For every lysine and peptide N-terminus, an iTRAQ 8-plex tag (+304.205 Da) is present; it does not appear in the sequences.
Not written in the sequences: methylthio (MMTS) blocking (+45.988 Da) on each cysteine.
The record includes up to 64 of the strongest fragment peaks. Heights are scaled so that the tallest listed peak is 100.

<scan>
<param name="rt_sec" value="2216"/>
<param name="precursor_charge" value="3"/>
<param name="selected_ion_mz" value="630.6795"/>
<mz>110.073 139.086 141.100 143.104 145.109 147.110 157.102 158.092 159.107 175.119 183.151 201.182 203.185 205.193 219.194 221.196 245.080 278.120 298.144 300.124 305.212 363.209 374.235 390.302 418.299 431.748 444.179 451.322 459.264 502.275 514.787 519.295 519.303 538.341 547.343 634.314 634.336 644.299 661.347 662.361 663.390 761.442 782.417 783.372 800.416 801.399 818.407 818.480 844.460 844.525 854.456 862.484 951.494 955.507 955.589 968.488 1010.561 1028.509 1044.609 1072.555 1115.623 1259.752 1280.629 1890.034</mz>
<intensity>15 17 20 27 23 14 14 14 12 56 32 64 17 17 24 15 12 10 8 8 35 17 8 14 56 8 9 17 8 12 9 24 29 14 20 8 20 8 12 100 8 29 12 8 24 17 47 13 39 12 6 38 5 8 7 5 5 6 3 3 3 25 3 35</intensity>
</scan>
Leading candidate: IEDVTPIPSDSTRR
Reliability: firm
PTMs: only the fixed ones
Formula: C73[13C]7H136N23[15N]O28
Calculated mass: 1889.0161 Da
Error: +0.3 ppm
Intensity explained: 51%
Backbone bonds with an ion: 9 of 13
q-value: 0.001
From protein: Small ribosomal subunit protein uS11 (RPS14, P62263)
Organism: Homo sapiens
Precursor neutral mass: 1889.017 Da
Peak labels: 175.119 (y1) | 519.303 (y4) | 634.336 (y5) | 818.407 (y7) | 514.787 (y9^2) | 418.299 (b1) | 547.343 (b2) | 662.361 (b3) | 761.442 (b4) | 862.484 (b5) | 158.092 (y1-NH3) | 502.275 (y4-NH3) | 800.416 (y7-H2O) | 801.399 (y7-NH3) | 1010.561 (y9-H2O) | 844.460 (b5-H2O) | 390.302 (a1) | 1890.034 (parent) | 245.080 (int ED) | 644.299 (int PSDSTR) | 305.212 (whole tag)

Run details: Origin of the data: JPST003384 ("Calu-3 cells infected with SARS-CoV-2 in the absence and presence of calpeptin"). The biological material was derived from Homo sapiens. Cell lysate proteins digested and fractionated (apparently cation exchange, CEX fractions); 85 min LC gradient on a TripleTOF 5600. Recorded for this sample: strain: Calu-3; material: cells. For digestion, trypsin was used. The data come from TripleTOF 5600.